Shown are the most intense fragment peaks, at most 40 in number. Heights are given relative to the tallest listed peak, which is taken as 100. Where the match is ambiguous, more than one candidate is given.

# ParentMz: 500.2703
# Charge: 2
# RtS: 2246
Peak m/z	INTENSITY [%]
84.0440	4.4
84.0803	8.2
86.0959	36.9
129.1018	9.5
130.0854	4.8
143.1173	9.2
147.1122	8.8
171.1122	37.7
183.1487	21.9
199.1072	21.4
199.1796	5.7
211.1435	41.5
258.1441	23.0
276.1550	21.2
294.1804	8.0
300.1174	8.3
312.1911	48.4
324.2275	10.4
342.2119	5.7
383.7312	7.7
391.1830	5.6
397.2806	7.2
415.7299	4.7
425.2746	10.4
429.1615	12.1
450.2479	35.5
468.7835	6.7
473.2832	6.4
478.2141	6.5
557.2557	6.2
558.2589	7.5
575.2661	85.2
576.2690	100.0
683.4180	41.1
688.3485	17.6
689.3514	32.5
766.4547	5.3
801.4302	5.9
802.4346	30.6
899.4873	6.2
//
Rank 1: TPLIPSDEK
Estimated confidence: 99%
Molecular formula: C44H74N10O16
Monoisotopic mass: 998.5284 Da
Cleavages seen: 7 of 8
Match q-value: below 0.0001
Residues the ladder does not order: T1-P2
What each peak is: 575.2661 y5, 312.1911 b3, 211.1435 internal PL, 171.1122 a2, 86.0959 L/I immonium, 258.1441 y2-18, 183.1487 internal PL-28, 199.1072 b2, 276.1550 y2, 688.3485 y6, 429.1615 internal PSDE, 324.2275 internal PLI, 425.2746 b4, 129.1018 y1-18, 147.1122 y1, 300.1174 internal PSD, 84.0803 K-17 immonium, 294.1804 b3-18, 397.2806 a4, 478.2141 y4, 557.2557 y5-18, 801.4302 y7, 391.1830 y3, 130.0854 y1-17, 84.0440 E-18 immonium

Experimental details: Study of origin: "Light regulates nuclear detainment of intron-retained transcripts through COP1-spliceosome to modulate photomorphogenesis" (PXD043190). Source organism: Arabidopsis thaliana. Conditions of this sample: genotype: DCS1 overexpression (YFP tag); treatment: immunoprecipitation bait DCS1 (YFP tag). Proteolysis was carried out with trypsin. How were the spectra acquired? On Orbitrap Fusion, using HCD.